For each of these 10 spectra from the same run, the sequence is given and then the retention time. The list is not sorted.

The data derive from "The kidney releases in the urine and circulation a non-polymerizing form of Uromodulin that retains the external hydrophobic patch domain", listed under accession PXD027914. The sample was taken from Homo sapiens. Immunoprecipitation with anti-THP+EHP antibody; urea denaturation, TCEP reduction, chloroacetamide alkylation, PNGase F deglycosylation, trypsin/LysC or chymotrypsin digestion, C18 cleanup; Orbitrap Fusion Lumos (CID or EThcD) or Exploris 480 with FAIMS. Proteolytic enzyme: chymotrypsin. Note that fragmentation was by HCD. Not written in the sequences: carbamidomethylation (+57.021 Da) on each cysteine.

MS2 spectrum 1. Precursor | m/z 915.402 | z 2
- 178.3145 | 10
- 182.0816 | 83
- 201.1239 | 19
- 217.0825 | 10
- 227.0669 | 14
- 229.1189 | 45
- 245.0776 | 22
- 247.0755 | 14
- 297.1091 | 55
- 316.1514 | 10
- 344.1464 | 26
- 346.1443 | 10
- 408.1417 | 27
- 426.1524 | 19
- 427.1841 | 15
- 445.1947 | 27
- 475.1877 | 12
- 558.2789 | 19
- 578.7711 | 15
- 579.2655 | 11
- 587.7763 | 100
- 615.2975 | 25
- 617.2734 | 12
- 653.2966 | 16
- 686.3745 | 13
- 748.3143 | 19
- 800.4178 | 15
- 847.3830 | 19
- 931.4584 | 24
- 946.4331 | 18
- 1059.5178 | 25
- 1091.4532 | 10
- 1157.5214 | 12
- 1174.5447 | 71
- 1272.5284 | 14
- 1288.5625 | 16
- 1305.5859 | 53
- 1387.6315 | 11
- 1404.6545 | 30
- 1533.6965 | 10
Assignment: LDSELKNMQDMVEDY
Posterior probability: 0.99
Next best: none
Interpreted peaks:
182.08 → y1
201.12 → a2
217.08 → internal-SE
227.07 → internal-ED-H2O
229.12 → b2
245.08 → internal-ED
247.08 → internal-DM
297.11 → y2
316.15 → b3
344.15 → internal-VED
346.14 → internal-DMV
408.14 → y3-H2O
426.15 → y3
427.18 → b4-H2O
445.19 → b4
475.19 → internal-DMVE
558.28 → b5
578.77 → b10-H2O++
579.27 → b10-NH3++
587.78 → b10++
653.30 → b11++
686.37 → b6
800.42 → b7
931.46 → b8
1059.52 → b9
1157.52 → b10-NH3
1174.54 → b10
1272.53 → y10
1288.56 → b11-NH3
1305.59 → b11
1387.63 → b12-NH3
1404.65 → b12
1533.70 → b13
RT: 110.7 min

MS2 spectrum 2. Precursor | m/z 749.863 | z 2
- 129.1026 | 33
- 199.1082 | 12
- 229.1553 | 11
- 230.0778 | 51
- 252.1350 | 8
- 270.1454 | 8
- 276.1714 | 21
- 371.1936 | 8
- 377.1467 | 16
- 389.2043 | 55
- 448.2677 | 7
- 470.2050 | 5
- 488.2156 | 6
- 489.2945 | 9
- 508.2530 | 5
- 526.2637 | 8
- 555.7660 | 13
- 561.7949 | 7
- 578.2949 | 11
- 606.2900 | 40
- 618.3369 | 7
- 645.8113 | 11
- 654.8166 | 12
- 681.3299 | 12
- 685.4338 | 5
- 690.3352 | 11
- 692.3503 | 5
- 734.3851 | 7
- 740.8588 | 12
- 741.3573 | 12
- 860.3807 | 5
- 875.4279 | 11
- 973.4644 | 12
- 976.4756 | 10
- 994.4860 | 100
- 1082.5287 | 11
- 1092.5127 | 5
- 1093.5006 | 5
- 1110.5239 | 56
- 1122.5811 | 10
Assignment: DNFKPEELHPTAT
Posterior probability: 0.99
Next best: none
Interpreted peaks:
199.11 → internal-PT
230.08 → b2
252.14 → internal-PTA-H2O
270.15 → internal-PTA
276.17 → internal-FK
371.19 → y4-H2O
377.15 → b3
389.20 → y4
488.22 → b4-NH3
508.25 → y5-H2O
526.26 → y5
555.77 → b9++
561.79 → y10++
606.29 → internal-PEELH
645.81 → b11-H2O++
654.82 → b11++
681.33 → b12-H2O++
690.34 → b12++
692.35 → y12++
740.86 → parent-H2O++
741.36 → parent-NH3++
860.38 → b7
973.46 → b8
976.48 → y9-H2O
994.49 → y9
1082.53 → a9
1092.51 → b9-H2O
1093.50 → b9-NH3
1110.52 → b9
1122.58 → y10
RT: 36.1 min

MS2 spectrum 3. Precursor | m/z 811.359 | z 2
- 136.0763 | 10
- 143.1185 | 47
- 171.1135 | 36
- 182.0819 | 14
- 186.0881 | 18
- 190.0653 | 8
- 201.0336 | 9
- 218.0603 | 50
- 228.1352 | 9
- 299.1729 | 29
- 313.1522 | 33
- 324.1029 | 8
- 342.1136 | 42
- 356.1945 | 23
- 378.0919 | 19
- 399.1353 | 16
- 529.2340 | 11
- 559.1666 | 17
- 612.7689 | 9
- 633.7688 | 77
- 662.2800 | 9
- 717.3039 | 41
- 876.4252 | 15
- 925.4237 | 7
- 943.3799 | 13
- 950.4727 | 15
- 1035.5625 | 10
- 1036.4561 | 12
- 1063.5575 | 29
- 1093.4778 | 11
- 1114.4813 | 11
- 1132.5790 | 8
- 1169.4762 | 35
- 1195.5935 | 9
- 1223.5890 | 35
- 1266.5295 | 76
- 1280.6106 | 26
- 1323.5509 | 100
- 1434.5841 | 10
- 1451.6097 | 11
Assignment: AVQGPPERDLCGCY
Posterior probability: 0.99
Next best: none
Interpreted peaks:
136.08 → imm. Y
143.12 → a2
171.11 → b2
182.08 → y1
186.09 → internal-QG
190.07 → internal-CG-CO
218.06 → internal-CG
228.14 → internal-VQ
299.17 → b3
324.10 → y2-H2O
342.11 → y2
356.19 → b4
378.09 → internal-CGC
399.14 → y3
559.17 → y4
633.77 → y10++
662.28 → y11++
717.30 → y12-H2O++
943.38 → y7
950.47 → b9
1035.56 → a10
1063.56 → b10
1169.48 → y9
1195.59 → a11
1223.59 → b11
1266.53 → y10
1280.61 → b12
1323.55 → y11
1434.58 → y12-NH3
1451.61 → y12
RT: 43.6 min

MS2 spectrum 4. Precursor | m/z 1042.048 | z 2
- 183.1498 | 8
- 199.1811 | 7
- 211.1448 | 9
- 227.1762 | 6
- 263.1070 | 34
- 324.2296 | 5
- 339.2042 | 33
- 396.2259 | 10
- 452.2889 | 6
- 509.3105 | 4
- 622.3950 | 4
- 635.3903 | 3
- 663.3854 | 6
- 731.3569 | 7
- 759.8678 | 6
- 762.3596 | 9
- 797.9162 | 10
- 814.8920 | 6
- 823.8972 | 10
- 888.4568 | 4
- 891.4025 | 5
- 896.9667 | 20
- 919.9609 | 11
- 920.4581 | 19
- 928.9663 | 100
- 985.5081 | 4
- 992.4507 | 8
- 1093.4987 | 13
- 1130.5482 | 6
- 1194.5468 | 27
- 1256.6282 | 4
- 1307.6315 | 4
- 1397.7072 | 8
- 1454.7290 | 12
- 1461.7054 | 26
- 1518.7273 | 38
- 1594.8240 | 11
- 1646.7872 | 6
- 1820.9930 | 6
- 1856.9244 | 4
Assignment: IIPLQGPGLTTTESRQQPM[Oxidation]
Posterior probability: 0.98
Next best: none
Interpreted peaks:
183.15 → internal-IP-CO
199.18 → a2
211.14 → internal-IP
227.18 → b2
263.11 → y2
324.23 → b3
339.20 → internal-PLQ
396.23 → internal-PLQG
452.29 → internal-IPLQ
622.40 → b6
731.36 → y13++
759.87 → y14++
762.36 → y6
814.89 → y15-H2O++
823.90 → y15++
891.40 → y7
896.97 → y17-CH4SO++
919.96 → y17-H2O++
920.46 → y17-NH3++
928.97 → y17++
985.51 → y18++
992.45 → y8
1093.50 → y9
1130.55 → y10-CH4SO
1194.55 → y10
1307.63 → y11
1397.71 → y13-CH4SO
1454.73 → y14-CH4SO
1461.71 → y13
1518.73 → y14
1646.79 → y15
1820.99 → b17
1856.92 → y17
RT: 68.3 min

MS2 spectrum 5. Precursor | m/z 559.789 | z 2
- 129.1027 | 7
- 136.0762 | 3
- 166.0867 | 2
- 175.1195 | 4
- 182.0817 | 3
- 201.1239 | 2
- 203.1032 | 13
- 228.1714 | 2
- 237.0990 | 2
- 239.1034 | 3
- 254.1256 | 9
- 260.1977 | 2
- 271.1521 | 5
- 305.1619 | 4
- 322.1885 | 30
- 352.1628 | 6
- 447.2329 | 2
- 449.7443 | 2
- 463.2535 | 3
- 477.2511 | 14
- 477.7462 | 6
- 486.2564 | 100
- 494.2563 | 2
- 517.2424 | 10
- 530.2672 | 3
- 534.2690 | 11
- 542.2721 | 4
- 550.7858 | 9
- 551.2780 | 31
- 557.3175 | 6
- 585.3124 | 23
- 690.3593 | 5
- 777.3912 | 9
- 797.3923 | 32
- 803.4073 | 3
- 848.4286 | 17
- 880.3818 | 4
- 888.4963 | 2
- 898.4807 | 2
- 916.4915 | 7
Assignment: NRASGVPDRF
Posterior probability: 0.99
Next best: none
Interpreted peaks:
166.09 → y1
254.13 → b2-NH3
271.15 → b2
305.16 → y2-NH3
322.19 → y2
477.25 → b9++
494.26 → y9-NH3++
517.24 → y4-NH3
534.27 → y4
550.79 → parent-H2O++
551.28 → parent-NH3++
557.32 → a6
585.31 → b6
690.36 → y6
777.39 → y7
797.39 → b8
848.43 → y8
RT: 14.0 min

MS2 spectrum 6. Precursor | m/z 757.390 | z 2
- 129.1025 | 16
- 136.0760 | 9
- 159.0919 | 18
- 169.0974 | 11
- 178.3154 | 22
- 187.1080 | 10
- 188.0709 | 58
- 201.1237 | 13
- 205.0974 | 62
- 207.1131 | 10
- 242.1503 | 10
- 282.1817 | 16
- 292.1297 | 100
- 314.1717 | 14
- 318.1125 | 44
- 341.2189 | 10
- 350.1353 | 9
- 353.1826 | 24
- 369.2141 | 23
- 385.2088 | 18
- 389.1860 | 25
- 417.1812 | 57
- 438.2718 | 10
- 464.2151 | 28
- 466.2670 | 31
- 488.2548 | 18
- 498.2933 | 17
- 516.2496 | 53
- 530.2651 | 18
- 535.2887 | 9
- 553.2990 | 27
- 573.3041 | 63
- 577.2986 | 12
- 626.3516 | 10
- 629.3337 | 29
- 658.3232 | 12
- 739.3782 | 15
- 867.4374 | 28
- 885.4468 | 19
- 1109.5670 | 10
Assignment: AMDVVLQPSPALSW
Posterior probability: 0.99
Next best: none
Interpreted peaks:
159.09 → imm. W
169.10 → internal-PA
201.12 → internal-LS
205.10 → y1
242.15 → internal-LQ
282.18 → internal-PAL
292.13 → y2
314.17 → internal-DVV
318.11 → b3
341.22 → internal-VLQ
353.18 → internal-PSPA
369.21 → internal-SPAL
389.19 → a4
417.18 → b4
438.27 → internal-VLQP
466.27 → internal-PSPAL
488.25 → a5
516.25 → b5
553.30 → internal-PSPALS
573.30 → y5
629.33 → b6
739.38 → b7-H2O
867.44 → y8-H2O
885.45 → y8
1109.57 → b11
RT: 141.0 min

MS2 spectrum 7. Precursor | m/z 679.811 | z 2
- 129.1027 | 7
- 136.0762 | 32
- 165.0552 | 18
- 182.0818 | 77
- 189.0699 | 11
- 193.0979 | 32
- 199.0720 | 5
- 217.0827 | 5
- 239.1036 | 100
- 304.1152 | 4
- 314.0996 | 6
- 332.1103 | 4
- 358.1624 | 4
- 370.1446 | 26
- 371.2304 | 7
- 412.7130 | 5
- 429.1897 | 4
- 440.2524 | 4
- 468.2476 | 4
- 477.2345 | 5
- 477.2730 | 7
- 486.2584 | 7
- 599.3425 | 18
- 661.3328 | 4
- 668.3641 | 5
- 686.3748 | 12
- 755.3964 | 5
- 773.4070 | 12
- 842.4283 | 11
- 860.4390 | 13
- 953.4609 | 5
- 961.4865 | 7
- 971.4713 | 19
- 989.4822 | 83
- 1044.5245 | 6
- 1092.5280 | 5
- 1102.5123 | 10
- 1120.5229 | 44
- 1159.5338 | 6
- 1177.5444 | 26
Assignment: KLEN[Deamidated]LSSSEMGY
Posterior probability: 0.99
Next best: none
Interpreted peaks:
136.08 → imm. Y
182.08 → y1
189.07 → internal-MG
199.07 → internal-SE-H2O
217.08 → internal-SE
239.10 → y2
304.12 → internal-SSE
358.16 → internal-LEN[Deamidated]
370.14 → y3
371.23 → b3
468.25 → b4-H2O
486.26 → b4
599.34 → b5
668.36 → b6-H2O
686.37 → b6
755.40 → b7-H2O
773.41 → b7
842.43 → b8-H2O
860.44 → b8
961.49 → a9
971.47 → b9-H2O
989.48 → b9
1092.53 → a10
1102.51 → b10-H2O
1120.52 → b10
1159.53 → b11-H2O
1177.54 → b11
RT: 57.5 min

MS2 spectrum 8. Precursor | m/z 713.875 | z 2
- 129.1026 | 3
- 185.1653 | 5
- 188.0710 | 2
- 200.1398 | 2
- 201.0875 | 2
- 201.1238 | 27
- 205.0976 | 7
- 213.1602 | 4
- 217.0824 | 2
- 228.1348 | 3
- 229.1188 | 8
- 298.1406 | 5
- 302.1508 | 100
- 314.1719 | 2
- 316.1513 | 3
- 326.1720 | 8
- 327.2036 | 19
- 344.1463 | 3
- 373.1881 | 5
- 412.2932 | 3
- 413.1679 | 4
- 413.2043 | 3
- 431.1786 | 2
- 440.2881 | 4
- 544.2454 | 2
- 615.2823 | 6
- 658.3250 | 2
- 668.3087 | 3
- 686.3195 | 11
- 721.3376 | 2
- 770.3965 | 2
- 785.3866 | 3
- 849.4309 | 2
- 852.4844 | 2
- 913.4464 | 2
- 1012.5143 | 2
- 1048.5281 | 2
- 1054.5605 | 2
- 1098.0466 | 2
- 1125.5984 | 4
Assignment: VINLPLDSMAAPW
Posterior probability: 0.99
Next best: none
Interpreted peaks:
185.17 → a2
200.14 → internal-IN-CO
201.12 → internal-LD-CO
205.10 → y1
213.16 → b2
228.13 → internal-IN
229.12 → internal-LD
298.14 → internal-LDS-H2O
302.15 → y2
316.15 → internal-LDS
326.17 → internal-PLD
327.20 → b3
373.19 → y3
412.29 → a4
413.20 → internal-PLDS
440.29 → b4
544.25 → internal-PLDSM
615.28 → internal-PLDSMA
852.48 → b8
1054.56 → b10
1125.60 → b11
RT: 157.4 min

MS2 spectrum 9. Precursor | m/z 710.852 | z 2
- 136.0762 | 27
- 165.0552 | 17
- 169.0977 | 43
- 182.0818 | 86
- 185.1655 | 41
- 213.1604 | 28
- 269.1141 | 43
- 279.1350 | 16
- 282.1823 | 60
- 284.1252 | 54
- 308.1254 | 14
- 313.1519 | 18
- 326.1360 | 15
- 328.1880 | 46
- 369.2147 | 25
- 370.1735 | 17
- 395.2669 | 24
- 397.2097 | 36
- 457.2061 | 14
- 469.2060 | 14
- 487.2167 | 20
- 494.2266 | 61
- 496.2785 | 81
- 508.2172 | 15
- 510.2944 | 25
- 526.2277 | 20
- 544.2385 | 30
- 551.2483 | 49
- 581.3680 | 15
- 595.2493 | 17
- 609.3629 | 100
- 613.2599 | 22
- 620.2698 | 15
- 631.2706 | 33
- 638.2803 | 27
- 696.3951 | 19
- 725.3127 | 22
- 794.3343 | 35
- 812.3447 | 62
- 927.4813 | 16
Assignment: IVDPAISSSGPAGSY
Posterior probability: 0.99
Next best: none
Interpreted peaks:
136.08 → imm. Y
169.10 → internal-PA
182.08 → y1
185.17 → a2
213.16 → b2
269.11 → y2
282.18 → internal-PAI
284.13 → internal-DPA
308.13 → y3-H2O
313.15 → internal-SGPA
326.14 → y3
328.19 → b3
369.21 → internal-PAIS
397.21 → internal-DPAI
494.23 → y5
496.28 → b5
551.25 → y6
581.37 → a6
609.36 → b6
620.27 → y7-H2O
638.28 → y7
696.40 → b7
725.31 → y8
794.33 → y9-H2O
812.34 → y9
927.48 → b10
RT: 71.9 min

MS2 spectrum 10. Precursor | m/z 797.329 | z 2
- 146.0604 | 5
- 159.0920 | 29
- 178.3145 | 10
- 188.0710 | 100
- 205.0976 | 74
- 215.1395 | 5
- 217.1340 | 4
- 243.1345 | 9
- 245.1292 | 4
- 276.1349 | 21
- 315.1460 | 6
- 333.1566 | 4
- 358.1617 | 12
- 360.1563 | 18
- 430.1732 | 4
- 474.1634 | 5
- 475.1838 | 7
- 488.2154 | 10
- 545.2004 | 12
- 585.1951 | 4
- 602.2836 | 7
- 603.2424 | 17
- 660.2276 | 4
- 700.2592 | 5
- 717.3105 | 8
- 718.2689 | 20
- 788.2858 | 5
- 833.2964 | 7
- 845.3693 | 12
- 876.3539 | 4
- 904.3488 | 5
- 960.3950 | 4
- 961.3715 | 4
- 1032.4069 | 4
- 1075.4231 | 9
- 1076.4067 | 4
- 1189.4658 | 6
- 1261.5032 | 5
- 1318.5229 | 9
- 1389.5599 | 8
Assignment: IEDPFDQDDWGAW
Posterior probability: 0.99
Next best: none
Interpreted peaks:
159.09 → imm. W
205.10 → y1
215.14 → a2
217.13 → internal-PF-CO
243.13 → b2
245.13 → internal-PF
276.13 → y2
315.15 → y3-H2O
333.16 → y3
358.16 → b3
360.16 → internal-DPF
430.17 → internal-DWGA
474.16 → internal-DDWG
475.18 → internal-DPFD
488.22 → internal-PFDQ
545.20 → internal-QDDW
602.28 → b5
603.24 → internal-PFDQD
717.31 → b6
718.27 → internal-PFDQDD
845.37 → b7
960.40 → b8
1075.42 → b9
1261.50 → b10
1318.52 → b11
1389.56 → b12
RT: 156.7 min